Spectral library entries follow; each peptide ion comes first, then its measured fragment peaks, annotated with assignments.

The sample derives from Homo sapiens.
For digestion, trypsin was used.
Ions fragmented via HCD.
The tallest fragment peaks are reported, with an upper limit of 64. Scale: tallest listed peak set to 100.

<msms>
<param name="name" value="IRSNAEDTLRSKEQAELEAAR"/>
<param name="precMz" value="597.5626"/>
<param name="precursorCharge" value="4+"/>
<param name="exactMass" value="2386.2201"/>
<ms2>
  <Peak mz="101.072" intensity="18" ann="Q immonium"/>
  <Peak mz="102.056" intensity="43" ann="E immonium"/>
  <Peak mz="110.072" intensity="9"/>
  <Peak mz="115.087" intensity="9"/>
  <Peak mz="120.081" intensity="19"/>
  <Peak mz="129.102" intensity="77"/>
  <Peak mz="136.076" intensity="23"/>
  <Peak mz="147.113" intensity="21"/>
  <Peak mz="158.092" intensity="10" ann="y1-NH3"/>
  <Peak mz="171.112" intensity="9"/>
  <Peak mz="173.092" intensity="9"/>
  <Peak mz="175.119" intensity="60" ann="y1"/>
  <Peak mz="183.113" intensity="9"/>
  <Peak mz="183.150" intensity="10"/>
  <Peak mz="197.129" intensity="8" ann="int(TL-H2O)"/>
  <Peak mz="199.180" intensity="8"/>
  <Peak mz="207.113" intensity="14"/>
  <Peak mz="215.139" intensity="8" ann="int(TL)"/>
  <Peak mz="243.133" intensity="14" ann="int(EL)"/>
  <Peak mz="253.165" intensity="17" ann="b2-NH3"/>
  <Peak mz="317.193" intensity="46" ann="y3"/>
  <Peak mz="322.183" intensity="8"/>
  <Peak mz="357.068" intensity="34"/>
  <Peak mz="428.223" intensity="8" ann="y4-H2O"/>
  <Peak mz="446.236" intensity="92" ann="y4"/>
  <Peak mz="471.267" intensity="17" ann="b4"/>
  <Peak mz="494.926" intensity="9"/>
  <Peak mz="534.627" intensity="18" ann="y14^3+"/>
  <Peak mz="542.308" intensity="29" ann="b5"/>
  <Peak mz="543.617" intensity="8" ann="b14^3+"/>
  <Peak mz="544.762" intensity="28"/>
  <Peak mz="552.293" intensity="9"/>
  <Peak mz="558.293" intensity="28"/>
  <Peak mz="559.321" intensity="100" ann="y5"/>
  <Peak mz="561.296" intensity="9"/>
  <Peak mz="567.294" intensity="17" ann="b15^3+"/>
  <Peak mz="578.806" intensity="19" ann="b10^2+"/>
  <Peak mz="593.061" intensity="22" ann="precursor-H2O^4+"/>
  <Peak mz="593.310" intensity="29" ann="precursor-NH3^4+"/>
  <Peak mz="593.559" intensity="32" ann="precursor-NH3^4+ M+1"/>
  <Peak mz="601.309" intensity="9"/>
  <Peak mz="618.836" intensity="8"/>
  <Peak mz="622.320" intensity="17" ann="b11^2+"/>
  <Peak mz="630.835" intensity="21"/>
  <Peak mz="670.345" intensity="21" ann="y6-H2O"/>
  <Peak mz="686.367" intensity="21" ann="b12^2+"/>
  <Peak mz="688.362" intensity="63" ann="y6"/>
  <Peak mz="701.340" intensity="9"/>
  <Peak mz="713.861" intensity="33"/>
  <Peak mz="717.410" intensity="19"/>
  <Peak mz="728.387" intensity="8"/>
  <Peak mz="741.885" intensity="21" ann="b13-H2O^2+"/>
  <Peak mz="750.899" intensity="31" ann="b13^2+"/>
  <Peak mz="751.388" intensity="26"/>
  <Peak mz="759.402" intensity="62" ann="y7"/>
  <Peak mz="786.369" intensity="42" ann="b7"/>
  <Peak mz="792.915" intensity="9" ann="y14-NH3^2+"/>
  <Peak mz="801.411" intensity="15"/>
  <Peak mz="814.917" intensity="22" ann="b14^2+"/>
  <Peak mz="836.440" intensity="9"/>
  <Peak mz="914.961" intensity="17" ann="b16^2+"/>
  <Peak mz="950.440" intensity="9"/>
  <Peak mz="1089.510" intensity="9"/>
  <Peak mz="1090.511" intensity="18"/>
</ms2>
</msms>
ID confidence: 0.99

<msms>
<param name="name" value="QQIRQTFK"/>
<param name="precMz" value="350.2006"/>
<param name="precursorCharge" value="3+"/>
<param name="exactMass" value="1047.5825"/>
<ms2>
  <Peak mz="101.071" intensity="9" ann="a1"/>
  <Peak mz="120.081" intensity="85" ann="F immonium"/>
  <Peak mz="128.082" intensity="6"/>
  <Peak mz="129.066" intensity="30"/>
  <Peak mz="129.102" intensity="100" ann="y1-H2O"/>
  <Peak mz="130.086" intensity="66" ann="y1-NH3"/>
  <Peak mz="147.112" intensity="52" ann="y1"/>
  <Peak mz="154.086" intensity="15"/>
  <Peak mz="172.097" intensity="12"/>
  <Peak mz="176.988" intensity="8"/>
  <Peak mz="185.103" intensity="7"/>
  <Peak mz="195.076" intensity="6"/>
  <Peak mz="197.128" intensity="19"/>
  <Peak mz="212.103" intensity="14"/>
  <Peak mz="223.070" intensity="7"/>
  <Peak mz="239.114" intensity="9" ann="b2-H2O"/>
  <Peak mz="240.097" intensity="37" ann="b2-NH3"/>
  <Peak mz="246.631" intensity="8"/>
  <Peak mz="254.993" intensity="13"/>
  <Peak mz="272.936" intensity="17"/>
  <Peak mz="290.947" intensity="14"/>
  <Peak mz="294.181" intensity="17" ann="y2"/>
  <Peak mz="307.936" intensity="6"/>
  <Peak mz="308.160" intensity="26"/>
  <Peak mz="318.681" intensity="8" ann="b5-H2O^2+"/>
  <Peak mz="322.679" intensity="8"/>
  <Peak mz="322.913" intensity="7"/>
  <Peak mz="325.187" intensity="7"/>
  <Peak mz="327.170" intensity="6"/>
  <Peak mz="331.684" intensity="47" ann="y5-NH3^2+"/>
  <Peak mz="331.949" intensity="11"/>
  <Peak mz="333.177" intensity="8"/>
  <Peak mz="338.521" intensity="8"/>
  <Peak mz="340.197" intensity="76" ann="y5^2+"/>
  <Peak mz="344.197" intensity="99" ann="precursor-H2O^3+"/>
  <Peak mz="347.192" intensity="8"/>
  <Peak mz="355.206" intensity="14"/>
  <Peak mz="360.199" intensity="14"/>
  <Peak mz="360.696" intensity="7"/>
  <Peak mz="369.206" intensity="27" ann="b6-H2O^2+"/>
  <Peak mz="376.193" intensity="6"/>
  <Peak mz="386.214" intensity="8" ann="int(RQT)"/>
  <Peak mz="388.226" intensity="10" ann="y6-NH3^2+"/>
  <Peak mz="395.228" intensity="9" ann="y3"/>
  <Peak mz="396.739" intensity="41" ann="y6^2+"/>
  <Peak mz="406.729" intensity="6"/>
  <Peak mz="420.726" intensity="6"/>
  <Peak mz="428.742" intensity="22"/>
  <Peak mz="442.740" intensity="12" ann="b7-H2O^2+"/>
  <Peak mz="443.242" intensity="13" ann="b7-H2O^2+ M+1"/>
  <Peak mz="444.237" intensity="6"/>
  <Peak mz="451.746" intensity="27" ann="b7^2+"/>
  <Peak mz="460.766" intensity="10" ann="y7^2+"/>
  <Peak mz="505.284" intensity="8"/>
  <Peak mz="506.265" intensity="7" ann="y4-NH3"/>
  <Peak mz="507.272" intensity="8"/>
  <Peak mz="509.279" intensity="13" ann="b4-NH3"/>
  <Peak mz="516.284" intensity="35"/>
  <Peak mz="533.281" intensity="8" ann="int(RQTF)"/>
  <Peak mz="646.366" intensity="7"/>
  <Peak mz="694.361" intensity="6"/>
  <Peak mz="738.388" intensity="14" ann="b6-NH3"/>
  <Peak mz="857.452" intensity="8"/>
  <Peak mz="885.452" intensity="6" ann="b7-NH3"/>
</ms2>
</msms>
ID confidence: 0.99

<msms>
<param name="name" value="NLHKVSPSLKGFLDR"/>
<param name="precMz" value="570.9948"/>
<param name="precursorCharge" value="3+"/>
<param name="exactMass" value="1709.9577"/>
<ms2>
  <Peak mz="110.072" intensity="21" ann="H immonium"/>
  <Peak mz="129.103" intensity="45"/>
  <Peak mz="147.113" intensity="5"/>
  <Peak mz="155.118" intensity="4"/>
  <Peak mz="175.120" intensity="25" ann="y1"/>
  <Peak mz="183.113" intensity="4"/>
  <Peak mz="185.092" intensity="3" ann="int(SP)"/>
  <Peak mz="187.108" intensity="4" ann="int(VS)"/>
  <Peak mz="200.140" intensity="23" ann="a2"/>
  <Peak mz="228.134" intensity="3" ann="b2"/>
  <Peak mz="266.162" intensity="11" ann="int(HK)"/>
  <Peak mz="347.181" intensity="12" ann="b3-H2O"/>
  <Peak mz="359.697" intensity="4" ann="y6-NH3^2+"/>
  <Peak mz="365.193" intensity="14" ann="b3"/>
  <Peak mz="368.212" intensity="14" ann="y6^2+"/>
  <Peak mz="403.228" intensity="4" ann="y3"/>
  <Peak mz="432.242" intensity="4" ann="b8^2+"/>
  <Peak mz="439.266" intensity="3"/>
  <Peak mz="474.785" intensity="3"/>
  <Peak mz="475.285" intensity="3" ann="b4-H2O"/>
  <Peak mz="477.823" intensity="28"/>
  <Peak mz="479.777" intensity="3" ann="b9-H2O^2+"/>
  <Peak mz="488.777" intensity="3"/>
  <Peak mz="489.280" intensity="4"/>
  <Peak mz="493.290" intensity="6" ann="b4"/>
  <Peak mz="495.286" intensity="46" ann="y13^3+"/>
  <Peak mz="516.797" intensity="15" ann="y9^2+"/>
  <Peak mz="521.342" intensity="11"/>
  <Peak mz="521.836" intensity="4"/>
  <Peak mz="533.313" intensity="6"/>
  <Peak mz="536.306" intensity="4"/>
  <Peak mz="536.641" intensity="5"/>
  <Peak mz="550.299" intensity="10" ann="y4"/>
  <Peak mz="552.826" intensity="4" ann="b10^2+"/>
  <Peak mz="559.314" intensity="4"/>
  <Peak mz="559.648" intensity="8"/>
  <Peak mz="560.314" intensity="19" ann="y10^2+"/>
  <Peak mz="561.310" intensity="5"/>
  <Peak mz="564.990" intensity="4" ann="precursor-H2O^3+"/>
  <Peak mz="565.322" intensity="21" ann="precursor-NH3^3+"/>
  <Peak mz="574.349" intensity="3" ann="b5-H2O"/>
  <Peak mz="575.338" intensity="3" ann="b5-NH3"/>
  <Peak mz="592.359" intensity="6" ann="b5"/>
  <Peak mz="607.322" intensity="100" ann="y5"/>
  <Peak mz="609.848" intensity="13" ann="y11^2+"/>
  <Peak mz="646.362" intensity="6" ann="b12-NH3^2+"/>
  <Peak mz="665.380" intensity="3" ann="y12-NH3^2+"/>
  <Peak mz="673.896" intensity="35" ann="y12^2+"/>
  <Peak mz="679.395" intensity="6" ann="b6"/>
  <Peak mz="694.891" intensity="7"/>
  <Peak mz="735.419" intensity="32" ann="y6"/>
  <Peak mz="742.425" intensity="22" ann="y13^2+"/>
  <Peak mz="749.437" intensity="7"/>
  <Peak mz="848.498" intensity="8" ann="y7"/>
  <Peak mz="863.471" intensity="4" ann="b8"/>
  <Peak mz="935.537" intensity="6" ann="y8"/>
  <Peak mz="954.635" intensity="8"/>
  <Peak mz="958.544" intensity="3" ann="b9-H2O"/>
  <Peak mz="959.536" intensity="3" ann="b9-NH3"/>
  <Peak mz="976.566" intensity="8" ann="b9"/>
  <Peak mz="977.552" intensity="4"/>
  <Peak mz="1032.584" intensity="7" ann="y9"/>
  <Peak mz="1119.620" intensity="7" ann="y10"/>
  <Peak mz="1218.685" intensity="9" ann="y11"/>
</ms2>
</msms>
ID confidence: 0.99